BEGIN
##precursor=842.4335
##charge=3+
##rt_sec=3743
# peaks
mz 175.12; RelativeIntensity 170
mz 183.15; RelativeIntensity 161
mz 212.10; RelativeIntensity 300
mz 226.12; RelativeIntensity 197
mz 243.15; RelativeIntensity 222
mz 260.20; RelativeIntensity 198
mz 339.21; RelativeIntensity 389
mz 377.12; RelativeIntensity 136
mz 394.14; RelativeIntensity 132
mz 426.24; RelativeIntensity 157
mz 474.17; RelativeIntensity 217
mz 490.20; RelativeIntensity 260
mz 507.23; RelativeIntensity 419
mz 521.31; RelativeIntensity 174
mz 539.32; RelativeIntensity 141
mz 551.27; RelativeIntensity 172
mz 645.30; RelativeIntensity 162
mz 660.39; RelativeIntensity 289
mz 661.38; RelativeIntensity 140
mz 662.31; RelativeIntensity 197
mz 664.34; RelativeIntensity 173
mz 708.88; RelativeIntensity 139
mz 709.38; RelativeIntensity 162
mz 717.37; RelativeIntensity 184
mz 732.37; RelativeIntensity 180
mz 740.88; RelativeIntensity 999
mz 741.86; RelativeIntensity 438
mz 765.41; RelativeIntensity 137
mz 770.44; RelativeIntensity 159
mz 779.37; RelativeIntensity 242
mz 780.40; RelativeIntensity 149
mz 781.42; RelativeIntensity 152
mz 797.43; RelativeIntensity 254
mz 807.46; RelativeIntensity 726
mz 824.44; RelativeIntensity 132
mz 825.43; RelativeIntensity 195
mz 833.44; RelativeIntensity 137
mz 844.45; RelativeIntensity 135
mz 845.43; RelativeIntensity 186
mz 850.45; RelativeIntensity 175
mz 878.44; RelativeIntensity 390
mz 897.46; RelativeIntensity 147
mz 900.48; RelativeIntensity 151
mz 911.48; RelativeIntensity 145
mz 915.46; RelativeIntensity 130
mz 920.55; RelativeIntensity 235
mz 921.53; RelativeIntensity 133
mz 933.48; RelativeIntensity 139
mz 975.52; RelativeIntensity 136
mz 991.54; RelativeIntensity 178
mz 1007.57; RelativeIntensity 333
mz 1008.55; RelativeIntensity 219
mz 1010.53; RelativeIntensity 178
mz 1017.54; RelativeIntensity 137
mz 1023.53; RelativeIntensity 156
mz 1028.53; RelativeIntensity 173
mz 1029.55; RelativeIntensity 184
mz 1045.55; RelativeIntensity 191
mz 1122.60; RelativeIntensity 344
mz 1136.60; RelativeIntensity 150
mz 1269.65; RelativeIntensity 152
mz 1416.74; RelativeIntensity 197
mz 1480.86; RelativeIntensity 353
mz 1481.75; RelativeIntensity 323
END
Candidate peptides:
  LC[Trioxidation]NKPIQSLPNM[Oxidation]DSIFSEALLK: leaning, 75%
  another sequence or form: doubtful, 25%
Precursor neutral mass: 2524.279 Da
Fragment matches:
m/z 260.20: y2
m/z 339.21: internal PIQ
m/z 394.14: internal C[Trioxidation]NK
m/z 426.24: internal PIQS
m/z 474.17: internal PNM[Oxidation]D
m/z 490.20: b4-NH3
m/z 507.23: b4
m/z 539.32: internal PIQSL
m/z 660.39: y6
m/z 717.37: b6
m/z 732.37: y13-NH3 2+
m/z 740.88: y13 2+
m/z 797.43: y14 2+
m/z 807.46: y7
m/z 845.43: b7
m/z 920.55: y8
m/z 1007.57: y9
m/z 1028.53: b9-NH3
m/z 1045.55: b9
m/z 1122.60: y10
m/z 1269.65: y11
m/z 1416.74: y13-CH4SO

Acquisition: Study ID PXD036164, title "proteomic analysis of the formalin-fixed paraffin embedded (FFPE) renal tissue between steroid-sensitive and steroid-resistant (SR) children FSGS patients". The biological material was derived from Homo sapiens. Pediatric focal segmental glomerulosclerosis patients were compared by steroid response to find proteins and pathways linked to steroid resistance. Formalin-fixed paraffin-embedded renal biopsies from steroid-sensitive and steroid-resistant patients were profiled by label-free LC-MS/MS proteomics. FFPE sections deparaffinized (xylene, ethanol series), lysed/reduced/alkylated at 99°C, trypsin digested, C18 desalted; EASY-nLC 1200 C18 75 min gradient on Q Exactive HF-X, DDA, HCD. Experimental condition: material: kidney biopsy, formalin-fixed paraffin-embedded; clinical group: focal segmental glomerulosclerosis (children). The peptides come from proteins digested with trypsin. MS2 fragmentation method: HCD.